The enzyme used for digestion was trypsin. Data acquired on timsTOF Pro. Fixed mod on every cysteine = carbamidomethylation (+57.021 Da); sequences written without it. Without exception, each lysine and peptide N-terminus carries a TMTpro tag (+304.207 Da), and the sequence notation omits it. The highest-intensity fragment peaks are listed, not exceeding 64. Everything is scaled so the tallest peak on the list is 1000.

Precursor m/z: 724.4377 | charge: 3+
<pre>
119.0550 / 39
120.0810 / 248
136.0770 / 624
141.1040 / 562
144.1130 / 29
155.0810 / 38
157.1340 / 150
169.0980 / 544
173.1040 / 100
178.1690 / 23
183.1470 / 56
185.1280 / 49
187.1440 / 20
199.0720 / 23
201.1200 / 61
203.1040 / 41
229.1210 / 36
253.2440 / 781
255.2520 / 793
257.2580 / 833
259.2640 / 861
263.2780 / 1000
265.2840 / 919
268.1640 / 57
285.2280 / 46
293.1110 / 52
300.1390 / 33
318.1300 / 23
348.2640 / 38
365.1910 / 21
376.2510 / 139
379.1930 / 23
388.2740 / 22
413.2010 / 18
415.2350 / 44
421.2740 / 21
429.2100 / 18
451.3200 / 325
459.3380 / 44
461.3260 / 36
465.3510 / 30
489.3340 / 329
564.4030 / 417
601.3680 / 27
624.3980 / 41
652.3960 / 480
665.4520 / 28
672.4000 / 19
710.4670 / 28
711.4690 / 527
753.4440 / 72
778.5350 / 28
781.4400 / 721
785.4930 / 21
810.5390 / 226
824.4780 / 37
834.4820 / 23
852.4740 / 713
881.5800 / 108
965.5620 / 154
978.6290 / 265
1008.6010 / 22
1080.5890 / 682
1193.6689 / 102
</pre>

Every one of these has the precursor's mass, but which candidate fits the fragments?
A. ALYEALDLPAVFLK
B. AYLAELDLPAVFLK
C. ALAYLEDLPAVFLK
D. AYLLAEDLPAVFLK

Answer: A (ALYEALDLPAVFLK). Number of matched b and y ions: 14 for A, 12 for B, 11 for C and 11 for D.

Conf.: confident, 99%
Fragment ions: [(781.4400, "b4"), (852.4740, "b5"), (1080.5890, "b7"), (136.0770, "imm Y"), (169.0980, "internal-PA"), (711.4690, "y3"), (652.3960, "b3"), (564.4030, "y2"), (489.3340, "b2"), (451.3200, "y1"), (978.6290, "y6"), (120.0810, "imm F"), (810.5390, "y4"), (965.5620, "b6"), (157.1340, "internal-AL-CO"), (376.2510, "b1"), (881.5800, "y5"), (1193.6689, "b8"), (753.4440, "a4"), (268.1640, "internal-PAV"), (293.1110, "internal-YE"), (185.1280, "internal-AL"), (415.2350, "internal-PAVF"), (624.3980, "a3"), (824.4780, "a5")]